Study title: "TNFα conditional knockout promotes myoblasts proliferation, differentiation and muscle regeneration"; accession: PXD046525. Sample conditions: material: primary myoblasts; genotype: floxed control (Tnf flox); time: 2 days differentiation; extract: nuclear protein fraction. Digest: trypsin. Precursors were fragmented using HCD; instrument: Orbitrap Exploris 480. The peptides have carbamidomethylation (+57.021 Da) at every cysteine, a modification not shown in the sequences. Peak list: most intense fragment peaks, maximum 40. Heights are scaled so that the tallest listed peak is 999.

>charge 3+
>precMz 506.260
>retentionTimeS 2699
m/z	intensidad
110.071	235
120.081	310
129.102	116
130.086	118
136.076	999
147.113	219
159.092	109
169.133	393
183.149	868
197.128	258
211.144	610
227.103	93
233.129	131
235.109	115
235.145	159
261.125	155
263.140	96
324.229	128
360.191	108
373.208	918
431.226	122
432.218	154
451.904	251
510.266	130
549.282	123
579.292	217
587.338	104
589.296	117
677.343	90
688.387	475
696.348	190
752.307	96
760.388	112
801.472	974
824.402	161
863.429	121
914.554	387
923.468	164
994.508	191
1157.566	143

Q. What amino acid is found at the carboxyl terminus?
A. Lysine, written K.

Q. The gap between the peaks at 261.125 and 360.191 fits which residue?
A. Peak-to-peak difference 99.066; matches valine (V), residue mass 99.068.

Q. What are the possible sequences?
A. {"YPVYAVQWHPEK": "very strong, 99%"}

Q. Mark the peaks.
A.
147.113 y1 +K
373.208 y3 +PE
510.266 y4 +H
696.348 y5 +W
824.402 y6 +Q
923.468 y7 +V
994.508 y8 +A
1157.566 y9 +Y
579.292 y9^2+
677.343 y11^2+ +PV
451.904 y11^3+
261.125 b2 +YP
360.191 b3 +V
129.102 y1-H2O
130.086 y1-NH3
233.129 a2
169.133 internal PV-CO
197.128 internal PV
227.103 internal PE
235.109 internal YA
235.145 internal VY-CO
263.140 internal VY
431.226 internal PVYA
110.071 imm H
136.076 imm Y
159.092 imm W